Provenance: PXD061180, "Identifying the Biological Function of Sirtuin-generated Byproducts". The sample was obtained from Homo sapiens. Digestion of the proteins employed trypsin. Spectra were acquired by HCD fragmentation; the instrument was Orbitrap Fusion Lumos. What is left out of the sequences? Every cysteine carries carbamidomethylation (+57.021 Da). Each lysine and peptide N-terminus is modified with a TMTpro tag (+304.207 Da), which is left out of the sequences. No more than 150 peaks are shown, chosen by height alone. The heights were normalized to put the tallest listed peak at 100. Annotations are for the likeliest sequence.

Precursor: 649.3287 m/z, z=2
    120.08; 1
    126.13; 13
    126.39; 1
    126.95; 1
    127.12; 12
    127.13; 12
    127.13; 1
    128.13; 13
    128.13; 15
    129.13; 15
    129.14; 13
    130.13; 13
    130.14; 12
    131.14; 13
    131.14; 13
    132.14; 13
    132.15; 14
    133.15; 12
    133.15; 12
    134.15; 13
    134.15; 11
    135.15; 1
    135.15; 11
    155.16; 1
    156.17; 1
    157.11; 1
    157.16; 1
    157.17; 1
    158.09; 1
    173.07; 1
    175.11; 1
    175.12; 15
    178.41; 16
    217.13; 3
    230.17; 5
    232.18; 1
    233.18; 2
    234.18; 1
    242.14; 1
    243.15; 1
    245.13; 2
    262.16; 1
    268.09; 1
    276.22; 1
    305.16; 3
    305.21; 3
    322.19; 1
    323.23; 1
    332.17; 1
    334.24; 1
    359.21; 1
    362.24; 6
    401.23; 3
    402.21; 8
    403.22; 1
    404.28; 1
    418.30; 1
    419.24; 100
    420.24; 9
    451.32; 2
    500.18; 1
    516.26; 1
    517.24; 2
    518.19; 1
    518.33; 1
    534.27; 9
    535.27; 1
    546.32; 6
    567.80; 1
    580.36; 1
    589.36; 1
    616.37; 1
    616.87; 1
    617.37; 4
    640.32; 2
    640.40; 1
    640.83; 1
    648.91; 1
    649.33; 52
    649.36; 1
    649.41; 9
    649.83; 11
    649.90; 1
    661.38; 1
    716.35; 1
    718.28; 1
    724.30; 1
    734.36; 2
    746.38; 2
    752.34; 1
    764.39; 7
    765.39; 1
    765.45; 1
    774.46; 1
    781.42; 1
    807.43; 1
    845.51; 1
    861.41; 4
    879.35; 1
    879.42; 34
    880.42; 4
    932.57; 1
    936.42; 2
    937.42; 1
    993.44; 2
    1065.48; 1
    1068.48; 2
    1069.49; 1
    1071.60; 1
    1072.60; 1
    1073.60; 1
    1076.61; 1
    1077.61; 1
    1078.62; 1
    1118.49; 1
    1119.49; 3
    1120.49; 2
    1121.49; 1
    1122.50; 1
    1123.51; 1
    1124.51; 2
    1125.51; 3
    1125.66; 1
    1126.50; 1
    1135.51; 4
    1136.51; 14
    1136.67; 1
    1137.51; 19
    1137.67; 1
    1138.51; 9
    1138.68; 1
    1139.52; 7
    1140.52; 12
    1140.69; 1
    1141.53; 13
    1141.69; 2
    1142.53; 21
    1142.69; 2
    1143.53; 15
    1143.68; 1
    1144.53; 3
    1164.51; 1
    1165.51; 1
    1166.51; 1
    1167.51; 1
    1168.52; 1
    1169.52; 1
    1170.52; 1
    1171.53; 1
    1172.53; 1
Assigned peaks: y1 175.12, y2 322.19, y3 419.24, y4 534.27, y5 752.34, y7 936.42, b1 362.24, b3 546.32, b4 764.39, b5 879.42, y1-H2O 157.11, y1-NH3 158.09, y2-NH3 305.16, y3-H2O 401.23, y3-NH3 402.21, y4-H2O 516.26, y4-NH3 517.24, b4-H2O 746.38, b5-H2O 861.41, a1 334.24, a3 518.33, precursor-H2O++ 640.32, precursor++ 649.33, PF-CO internal 217.13, PF internal 245.13, PSW[Dioxidation]D internal 518.19, imm(F) 120.08, cleaved tag 305.21, reporter ion 126.13, reporter ion 127.12, reporter ion 127.13, reporter ion 127.13, reporter ion 128.13, reporter ion 128.13, reporter ion 129.13, reporter ion 129.14, reporter ion 130.13, reporter ion 130.14, reporter ion 131.14, reporter ion 131.14, reporter ion 132.14, reporter ion 132.15, reporter ion 133.15, reporter ion 133.15, reporter ion 134.15, reporter ion 134.15, reporter ion 135.15, reporter ion 135.15, y3-NH3 M+1 403.22, y3 M+1 420.24, y4 M+1 535.27, precursor-H2O++ M+1 640.83, precursor++ M+1 649.83, b4 M+1 765.39, b5 M+1 880.42, y7 M+1 937.42
First choice: GPSW[Dioxidation]DPFR (90%)
Formula: C53[13C]7H85N13[15N]2O17
Mass error: +0.4 ppm
Explained intensity: 70%
Protein match: Heat shock protein beta-1 (HSPB1, P04792)
Residues: 13-20
Protein's organism: Homo sapiens
Stretches of unproven order: P2-S3